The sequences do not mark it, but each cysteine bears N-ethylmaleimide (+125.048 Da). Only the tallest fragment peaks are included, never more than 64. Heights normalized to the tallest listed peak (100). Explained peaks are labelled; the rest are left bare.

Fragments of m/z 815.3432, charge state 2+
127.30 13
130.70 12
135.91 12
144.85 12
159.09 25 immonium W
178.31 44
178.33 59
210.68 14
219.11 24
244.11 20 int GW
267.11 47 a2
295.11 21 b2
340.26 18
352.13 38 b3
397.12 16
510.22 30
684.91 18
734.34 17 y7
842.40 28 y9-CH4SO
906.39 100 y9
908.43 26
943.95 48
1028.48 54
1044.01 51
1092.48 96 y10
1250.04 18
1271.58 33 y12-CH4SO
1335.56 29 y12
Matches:
  YMGWWGDM(+15.99)GGPTQK: good
Chemical formula: C73H100N18O21S2; Backbone bonds with an ion: 5 of 13; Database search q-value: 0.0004; Residues whose order the peaks leave open: Y1-M2, G6-D7, M8-K14

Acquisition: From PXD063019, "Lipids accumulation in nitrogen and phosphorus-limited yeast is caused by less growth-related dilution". The study's record names Yarrowia lipolytica and Rhodotorula toruloides. Sample conditions: strain: IFO0880; material: cells; method: label-free data-dependent acquisition, Orbitrap Fusion Lumos. Enzyme used for proteolysis: trypsin. Dissociation method: HCD.